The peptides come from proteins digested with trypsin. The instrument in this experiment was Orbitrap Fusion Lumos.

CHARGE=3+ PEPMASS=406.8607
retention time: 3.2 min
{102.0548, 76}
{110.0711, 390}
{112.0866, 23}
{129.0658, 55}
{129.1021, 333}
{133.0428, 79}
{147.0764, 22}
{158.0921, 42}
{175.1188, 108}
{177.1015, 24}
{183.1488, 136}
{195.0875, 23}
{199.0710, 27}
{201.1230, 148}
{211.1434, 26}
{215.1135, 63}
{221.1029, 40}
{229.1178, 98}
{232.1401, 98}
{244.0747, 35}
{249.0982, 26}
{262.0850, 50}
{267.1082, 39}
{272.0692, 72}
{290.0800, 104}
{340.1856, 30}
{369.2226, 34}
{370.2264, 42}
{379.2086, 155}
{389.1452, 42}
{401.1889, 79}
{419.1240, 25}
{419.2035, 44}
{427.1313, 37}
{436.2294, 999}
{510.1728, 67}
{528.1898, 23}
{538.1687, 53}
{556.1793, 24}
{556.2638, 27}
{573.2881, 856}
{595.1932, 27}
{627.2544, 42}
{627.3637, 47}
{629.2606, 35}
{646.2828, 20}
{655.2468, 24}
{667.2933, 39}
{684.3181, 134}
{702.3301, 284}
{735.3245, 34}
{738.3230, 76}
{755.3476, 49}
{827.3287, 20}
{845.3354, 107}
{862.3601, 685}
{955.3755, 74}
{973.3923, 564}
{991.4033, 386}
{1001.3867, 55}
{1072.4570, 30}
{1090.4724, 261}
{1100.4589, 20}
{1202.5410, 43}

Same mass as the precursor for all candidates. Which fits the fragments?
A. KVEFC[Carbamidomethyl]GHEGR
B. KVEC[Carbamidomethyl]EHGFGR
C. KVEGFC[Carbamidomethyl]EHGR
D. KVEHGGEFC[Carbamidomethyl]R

B (KVEC[Carbamidomethyl]EHGFGR). Matches (b and y ions) = 5 for A, 10 for B, 5 for C and 4 for D.

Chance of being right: 99%
Annotation:
mz,ion
102.05,immonium E
110.07,immonium H
112.09,immonium R-NH3
133.04,immonium C(cam)
158.09,y1-NH3
175.12,y1
195.09,int. HG
201.12,int. VE-CO
211.14,b2-NH3
215.11,y2-NH3
229.12,int. VE
232.14,y2
249.10,int. EH-H2O
262.09,int. EC[Carbamidomethyl]-CO
267.11,int. EH
272.07,int. EC[Carbamidomethyl]-H2O
290.08,int. EC[Carbamidomethyl]
340.19,b3-NH3
379.21,y3
389.15,int. VEC[Carbamidomethyl]
401.19,p-NH3+++
419.12,int. EC[Carbamidomethyl]E
419.20,y4-NH3
436.23,y4
556.18,int. EC[Carbamidomethyl]EH
556.26,y5-NH3
573.29,y5
629.26,b5-NH3
646.28,b5
684.32,y6-H2O
702.33,y6
845.34,y7-NH3
862.36,y7
973.39,y8-H2O
991.40,y8
1072.46,y9-H2O
1090.47,y9